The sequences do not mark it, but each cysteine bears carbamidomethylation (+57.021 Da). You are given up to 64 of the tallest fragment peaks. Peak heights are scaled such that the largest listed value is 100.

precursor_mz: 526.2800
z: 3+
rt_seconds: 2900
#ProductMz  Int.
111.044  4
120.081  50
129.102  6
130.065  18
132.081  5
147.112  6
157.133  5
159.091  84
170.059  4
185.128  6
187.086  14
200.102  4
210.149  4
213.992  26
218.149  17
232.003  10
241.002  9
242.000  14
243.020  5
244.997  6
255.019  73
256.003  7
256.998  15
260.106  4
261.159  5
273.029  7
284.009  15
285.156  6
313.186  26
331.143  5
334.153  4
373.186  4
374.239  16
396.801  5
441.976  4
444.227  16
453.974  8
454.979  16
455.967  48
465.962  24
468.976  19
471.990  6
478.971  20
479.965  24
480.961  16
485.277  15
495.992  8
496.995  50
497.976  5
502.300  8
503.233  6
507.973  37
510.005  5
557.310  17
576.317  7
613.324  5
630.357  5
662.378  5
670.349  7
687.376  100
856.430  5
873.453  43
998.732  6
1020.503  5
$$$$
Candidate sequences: {"LAQMLFWGQQGVAK": "confident, 99%"}
Modifications: none | Chemical formula: C73H113N19O18S | Matched intensity: 46% | Neutral mass: 1575.818 Da | Residues whose order the peaks leave open: L1-A2, G11-V12
Peak labels: 120.081 (F immonium) | 129.102 (y1-H2O) | 147.112 (y1) | 157.133 (a2) | 159.091 (W immonium) | 185.128 (b2) | 200.102 (internal-AQ) | 218.149 (y2) | 260.106 (internal-QM) | 261.159 (internal-LF) | 285.156 (internal-QGV) | 313.186 (b3) | 331.143 (internal-AQM) | 334.153 (internal-FW) | 373.186 (internal-QML) | 374.239 (y4) | 444.227 (b4) | 485.277 (y5-NH3) | 502.300 (y5) | 557.310 (b5) | 613.324 (y6-NH3) | 630.357 (y6) | 670.349 (y7-NH3) | 687.376 (y7) | 856.430 (y8-NH3) | 873.453 (y8)

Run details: Species sampled: Homo sapiens. Digestion protease: trypsin. The method of fragmentation was HCD.